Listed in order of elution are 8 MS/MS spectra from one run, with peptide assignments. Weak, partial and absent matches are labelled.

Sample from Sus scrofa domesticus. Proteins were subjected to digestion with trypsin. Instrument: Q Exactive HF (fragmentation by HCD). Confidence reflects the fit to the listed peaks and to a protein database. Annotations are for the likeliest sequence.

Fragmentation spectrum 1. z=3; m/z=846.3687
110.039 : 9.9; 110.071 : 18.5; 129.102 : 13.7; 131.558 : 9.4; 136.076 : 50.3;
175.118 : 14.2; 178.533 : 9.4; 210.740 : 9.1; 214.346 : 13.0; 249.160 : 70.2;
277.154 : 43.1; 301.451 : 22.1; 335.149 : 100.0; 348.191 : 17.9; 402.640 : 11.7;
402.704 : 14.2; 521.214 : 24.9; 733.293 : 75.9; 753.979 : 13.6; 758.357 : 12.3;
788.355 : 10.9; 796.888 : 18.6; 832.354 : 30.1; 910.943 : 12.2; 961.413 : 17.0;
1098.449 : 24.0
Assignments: y1 +R (175.118), y2 +C[Carbamidomethyl] (335.149), y4 +AD (521.214), y6 +PD (733.293), y7 +V (832.354), y8 +E (961.413), y9 +H (1098.449), b2 +YL (277.154), b3 +A (348.191), a2 (249.160), Imm-H (110.071), Imm-Y (136.076)
Best candidate: YLAADKDGNVTC[Carbamidomethyl]EHEVPDADC[Carbamidomethyl]R picked at isotope +2 (highly likely, 90%)
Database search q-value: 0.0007
Precursor neutral mass: 2536.084 Da (M+2 peak)

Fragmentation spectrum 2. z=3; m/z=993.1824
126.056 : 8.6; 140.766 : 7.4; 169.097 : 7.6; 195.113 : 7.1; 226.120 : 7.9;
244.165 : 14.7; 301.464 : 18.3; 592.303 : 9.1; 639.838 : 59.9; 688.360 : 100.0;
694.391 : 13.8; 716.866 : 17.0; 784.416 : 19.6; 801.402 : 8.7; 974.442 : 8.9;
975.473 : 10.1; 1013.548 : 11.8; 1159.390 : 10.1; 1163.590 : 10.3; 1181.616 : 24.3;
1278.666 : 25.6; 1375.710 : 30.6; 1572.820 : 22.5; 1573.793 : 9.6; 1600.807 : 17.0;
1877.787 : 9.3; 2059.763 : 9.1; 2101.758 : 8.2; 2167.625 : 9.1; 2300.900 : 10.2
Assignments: y2 +PK (244.165), y8 (784.416), y13 (1181.616), y14 +P (1278.666), y14^2+ (639.838), b7 (694.391), b14 (1375.710), b14^2+ (688.360), b15^2+ +G (716.866), b17 +PA (1600.807), y13-18 (1163.590), a17 (1572.820), internal AP (169.097), internal PP (195.113), internal PGA (226.120)
Best candidate: ALQRPGAPAAQAENGPAPPPAGATPAATEAPK picked at isotope +2 (more likely than not, 75%); alternatively ALQRPGAPAAQAEN[Deamidated]GPAPPPAGATPAATEAPK picked at isotope +1 (less likely, 10%)
Precursor neutral mass: 2976.525 Da (M+2 peak)

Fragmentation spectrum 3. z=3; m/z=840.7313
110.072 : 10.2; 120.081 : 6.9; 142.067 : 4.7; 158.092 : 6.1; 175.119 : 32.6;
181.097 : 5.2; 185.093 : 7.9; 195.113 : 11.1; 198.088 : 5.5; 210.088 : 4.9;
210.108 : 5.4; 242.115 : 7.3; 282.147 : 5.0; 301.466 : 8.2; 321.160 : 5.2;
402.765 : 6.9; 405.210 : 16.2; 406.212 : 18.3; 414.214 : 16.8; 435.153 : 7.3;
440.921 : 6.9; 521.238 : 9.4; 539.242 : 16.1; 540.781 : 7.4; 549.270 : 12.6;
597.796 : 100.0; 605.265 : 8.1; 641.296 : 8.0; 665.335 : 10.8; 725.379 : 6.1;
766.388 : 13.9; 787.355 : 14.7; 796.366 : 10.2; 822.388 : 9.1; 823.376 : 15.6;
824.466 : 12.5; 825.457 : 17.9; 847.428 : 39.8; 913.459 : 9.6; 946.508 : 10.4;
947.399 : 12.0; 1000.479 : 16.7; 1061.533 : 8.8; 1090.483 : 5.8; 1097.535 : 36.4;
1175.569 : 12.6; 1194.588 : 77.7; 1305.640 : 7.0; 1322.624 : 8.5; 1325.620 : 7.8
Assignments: y1 +R (175.119), y5 (665.335), y6 +T (766.388), y7 +F (913.459), y8 +S (1000.479), y9 +P (1097.535), y9^2+ (549.270), y10 +P (1194.588), y10^2+ (597.796), y11 +Q (1322.624), b3 +SGP (242.115), b6 +PEA (539.242), y1-17 (158.092), y3-17 (414.214), y11-17 (1305.640), b4-18 (321.160), b6-18 (521.238), internal PS (185.093), internal PP (195.113), Imm-F (120.081)
Best candidate: SGPPEAPSTGTGSAQPPSFTYAQQR picked at isotope +1 (highly likely, 90%)
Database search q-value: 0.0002
Precursor neutral mass: 2519.172 Da (M+1 peak)

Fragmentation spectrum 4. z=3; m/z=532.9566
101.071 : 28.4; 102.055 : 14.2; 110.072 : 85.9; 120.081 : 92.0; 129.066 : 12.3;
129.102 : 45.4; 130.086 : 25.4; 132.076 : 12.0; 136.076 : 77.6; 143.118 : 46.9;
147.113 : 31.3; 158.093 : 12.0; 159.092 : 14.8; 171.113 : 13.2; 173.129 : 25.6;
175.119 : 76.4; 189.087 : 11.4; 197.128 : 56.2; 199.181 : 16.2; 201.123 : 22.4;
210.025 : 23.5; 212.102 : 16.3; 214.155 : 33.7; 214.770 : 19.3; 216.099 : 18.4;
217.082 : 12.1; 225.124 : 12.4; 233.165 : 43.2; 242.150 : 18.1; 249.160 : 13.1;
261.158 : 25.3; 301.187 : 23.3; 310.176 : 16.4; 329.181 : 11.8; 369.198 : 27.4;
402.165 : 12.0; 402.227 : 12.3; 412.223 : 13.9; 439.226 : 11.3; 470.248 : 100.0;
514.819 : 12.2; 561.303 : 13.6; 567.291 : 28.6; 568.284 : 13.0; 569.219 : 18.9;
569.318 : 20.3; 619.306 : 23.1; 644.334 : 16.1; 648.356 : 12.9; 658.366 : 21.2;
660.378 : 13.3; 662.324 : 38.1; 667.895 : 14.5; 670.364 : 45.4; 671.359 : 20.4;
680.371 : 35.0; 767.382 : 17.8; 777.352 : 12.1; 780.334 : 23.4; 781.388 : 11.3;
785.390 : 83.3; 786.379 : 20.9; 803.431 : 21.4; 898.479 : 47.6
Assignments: y1 +R (175.119), y3 +GH (369.198), y4 +T (470.248), y5 +V (569.318), y6 +T (670.364), y7 +D (785.390), y8 +I (898.479), b2 +QL (242.150), y1-17 (158.093), y7-18 (767.382), b2-17 (225.124), b6-18 (567.291), b7-18 (680.371), a1 (101.071), a2 (214.155), internal TGG (216.099), internal TGGI (329.181), Imm-H (110.072)
Best candidate: QLQTGGIIDTVTGHR picked at isotope +1 (almost certain, 99%)
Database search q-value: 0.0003
Precursor neutral mass: 1595.848 Da (M+1 peak)

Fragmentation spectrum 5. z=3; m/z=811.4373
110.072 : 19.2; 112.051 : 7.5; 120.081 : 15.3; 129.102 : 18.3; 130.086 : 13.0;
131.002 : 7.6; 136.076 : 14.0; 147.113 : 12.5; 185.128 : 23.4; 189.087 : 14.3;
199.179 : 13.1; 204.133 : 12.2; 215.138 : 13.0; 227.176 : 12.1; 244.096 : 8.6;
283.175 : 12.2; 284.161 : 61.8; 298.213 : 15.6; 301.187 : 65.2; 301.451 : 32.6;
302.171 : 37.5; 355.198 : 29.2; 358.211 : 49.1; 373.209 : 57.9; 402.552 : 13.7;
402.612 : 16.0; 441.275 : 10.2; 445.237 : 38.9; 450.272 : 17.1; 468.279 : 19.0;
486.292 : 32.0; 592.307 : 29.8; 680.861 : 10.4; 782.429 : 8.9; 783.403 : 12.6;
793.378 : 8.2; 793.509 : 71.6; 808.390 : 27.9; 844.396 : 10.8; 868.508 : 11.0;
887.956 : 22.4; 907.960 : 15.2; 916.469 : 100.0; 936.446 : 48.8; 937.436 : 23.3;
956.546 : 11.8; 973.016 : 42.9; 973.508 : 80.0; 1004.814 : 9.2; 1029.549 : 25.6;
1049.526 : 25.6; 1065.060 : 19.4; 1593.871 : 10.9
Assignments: y1 +K (147.113), y2 +G (204.133), y3 +P (301.187), y4 +G (358.211), y5 +S (445.237), y6 +F (592.307), y8 +SE (808.390), y10 +GA (936.446), y11 +L (1049.526), y19^2+ (887.956), y20^2+ +G (916.469), y21^2+ +L (973.016), y22^2+ +L (1029.549), y23^2+ +A (1065.060), b2 +ST (189.087), b3 +L (302.171), b4 +A (373.209), b5 +L (486.292), b10 (956.546), y1-18 (129.102), y1-17 (130.086), y3-18 (283.175), y20-17^2+ (907.960), b3-18 (284.161), b4-18 (355.198), b5-18 (468.279), b9-18 (782.429), internal LA (185.128), internal LL-28 (199.179), internal TL (215.138), internal LL (227.176), internal LAL (298.213), Imm-F (120.081)
Best candidate: STLALLGGSRPAGSLLGASEFSGPGK picked at isotope +2 (almost certain, 99%)
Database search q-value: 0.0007
Precursor neutral mass: 2431.290 Da (M+2 peak)

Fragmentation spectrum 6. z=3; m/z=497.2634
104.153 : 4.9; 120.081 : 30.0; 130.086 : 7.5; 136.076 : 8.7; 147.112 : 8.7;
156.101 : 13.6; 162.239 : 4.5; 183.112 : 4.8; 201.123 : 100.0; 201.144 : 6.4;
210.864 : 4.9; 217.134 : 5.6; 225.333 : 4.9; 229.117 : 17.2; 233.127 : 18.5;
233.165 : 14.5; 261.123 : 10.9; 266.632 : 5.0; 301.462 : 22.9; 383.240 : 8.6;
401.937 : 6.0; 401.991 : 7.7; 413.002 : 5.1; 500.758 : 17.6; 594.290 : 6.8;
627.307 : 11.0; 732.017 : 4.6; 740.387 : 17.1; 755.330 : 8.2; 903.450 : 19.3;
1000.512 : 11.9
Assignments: y1 +K (147.112), y3 +HV (383.240), y5 +ED (627.307), y6 +I (740.387), y7 +Y (903.450), y8 +P (1000.512), y8^2+ (500.758), b2 +DI (229.117), y1-17 (130.086), a2 (201.123), internal PY-28 (233.127), internal PY (261.123), internal PYIEDH (755.330), Imm-F (120.081), Imm-Y (136.076)
Best candidate: DILFPYIEDHVK picked at isotope +1 (almost certain, 99%)
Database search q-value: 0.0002
Precursor neutral mass: 1488.768 Da (M+1 peak)

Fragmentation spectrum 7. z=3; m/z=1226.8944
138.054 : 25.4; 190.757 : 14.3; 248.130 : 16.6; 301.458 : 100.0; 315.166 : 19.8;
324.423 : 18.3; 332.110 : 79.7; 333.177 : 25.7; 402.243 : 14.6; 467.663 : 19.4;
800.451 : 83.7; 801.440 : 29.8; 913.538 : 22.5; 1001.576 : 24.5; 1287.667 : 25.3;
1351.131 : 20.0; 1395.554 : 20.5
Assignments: y3 +EGK (333.177), y8 (800.451), y9 +L (913.538), y13 (1287.667), b3 +SED (332.110), y3-18 (315.166)
Best candidate: SEDMPSSEIPNDHEESSFAEGLSEASLPSALVEGK picked at isotope +3 (about even, 40%); alternatively SEDMPSSEIPN[Deamidated]DHEESSFAEGLSEASLPSALVEGK picked at isotope +2 (less likely, 20%)
Precursor neutral mass: 3677.661 Da (M+3 peak)

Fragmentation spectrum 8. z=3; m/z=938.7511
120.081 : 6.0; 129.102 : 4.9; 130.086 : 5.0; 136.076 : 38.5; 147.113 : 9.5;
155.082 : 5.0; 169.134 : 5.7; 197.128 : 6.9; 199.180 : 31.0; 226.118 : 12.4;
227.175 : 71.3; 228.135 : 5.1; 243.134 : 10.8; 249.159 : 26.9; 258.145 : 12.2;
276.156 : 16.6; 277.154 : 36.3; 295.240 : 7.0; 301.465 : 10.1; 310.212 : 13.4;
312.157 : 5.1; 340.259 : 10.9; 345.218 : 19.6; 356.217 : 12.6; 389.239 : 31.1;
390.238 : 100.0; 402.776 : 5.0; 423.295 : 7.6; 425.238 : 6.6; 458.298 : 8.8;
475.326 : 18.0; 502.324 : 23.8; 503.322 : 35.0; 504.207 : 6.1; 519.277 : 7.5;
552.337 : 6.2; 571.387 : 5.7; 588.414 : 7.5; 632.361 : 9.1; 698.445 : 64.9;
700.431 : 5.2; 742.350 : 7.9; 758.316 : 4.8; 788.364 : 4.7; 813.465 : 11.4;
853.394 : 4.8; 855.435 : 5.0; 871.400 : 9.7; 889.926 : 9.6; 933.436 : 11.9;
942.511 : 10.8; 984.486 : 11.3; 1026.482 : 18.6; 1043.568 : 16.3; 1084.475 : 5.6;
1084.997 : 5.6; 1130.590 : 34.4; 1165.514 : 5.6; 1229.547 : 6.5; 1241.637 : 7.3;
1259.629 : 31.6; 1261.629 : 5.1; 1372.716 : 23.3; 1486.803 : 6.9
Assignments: y15^2+ (889.926), y16^2+ +S (933.436), y17^2+ +W (1026.482), y19^2+ +YD (1165.514), y21^2+ +GA (1229.547), Imm-Y (136.076)
Best candidate: EEPGAYDWSPAVQYVC[Carbamidomethyl]ELEGDRSR picked at isotope +1 (about even, 60%)
Precursor neutral mass: 2813.231 Da (M+1 peak)